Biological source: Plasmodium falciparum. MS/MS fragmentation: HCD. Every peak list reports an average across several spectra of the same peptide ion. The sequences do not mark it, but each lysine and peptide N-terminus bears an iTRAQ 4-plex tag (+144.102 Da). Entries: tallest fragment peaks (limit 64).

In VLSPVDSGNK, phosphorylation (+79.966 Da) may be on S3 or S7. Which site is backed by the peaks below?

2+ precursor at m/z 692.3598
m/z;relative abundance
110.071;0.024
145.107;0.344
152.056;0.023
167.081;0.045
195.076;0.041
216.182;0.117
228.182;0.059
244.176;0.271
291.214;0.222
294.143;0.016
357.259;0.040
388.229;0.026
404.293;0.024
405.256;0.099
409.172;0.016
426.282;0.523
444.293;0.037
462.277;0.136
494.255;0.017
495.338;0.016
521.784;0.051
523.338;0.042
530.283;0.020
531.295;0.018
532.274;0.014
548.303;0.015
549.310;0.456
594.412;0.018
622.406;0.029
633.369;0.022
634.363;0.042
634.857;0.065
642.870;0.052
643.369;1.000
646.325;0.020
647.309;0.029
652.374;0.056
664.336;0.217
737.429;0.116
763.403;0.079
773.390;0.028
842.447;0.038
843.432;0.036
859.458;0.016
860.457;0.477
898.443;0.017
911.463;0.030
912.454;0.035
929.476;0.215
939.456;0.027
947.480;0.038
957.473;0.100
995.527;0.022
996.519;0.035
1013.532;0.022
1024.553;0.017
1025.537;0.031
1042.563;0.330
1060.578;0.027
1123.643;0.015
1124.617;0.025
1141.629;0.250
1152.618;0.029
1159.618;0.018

Modification at S3 explains y4 at 549.310, y5 at 664.336 and y7 at 860.457; modification at S7 does not. The site is S3, that is, VLS[+79.9663]PVDSGNK.

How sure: 99%
Marked peaks: [(145.107, "whole tag"), (216.182, "a1"), (244.176, "b1"), (291.214, "y1"), (357.259, "b2"), (388.229, "y2-NH3"), (405.256, "y2"), (426.282, "b3-H3PO4"), (462.277, "y3"), (521.784, "y9-H3PO4^2"), (523.338, "b4-H3PO4"), (531.295, "y4-H2O"), (549.310, "y4"), (622.406, "b5-H3PO4"), (643.369, "parent-H3PO4^2"), (646.325, "y5-H2O"), (647.309, "y5-NH3"), (664.336, "y5"), (737.429, "b6-H3PO4"), (763.403, "y6"), (842.447, "y7-H2O"), (843.432, "y7-NH3"), (860.457, "y7"), (929.476, "y8-H3PO4"), (995.527, "b9-H3PO4"), (1042.563, "y9-H3PO4")]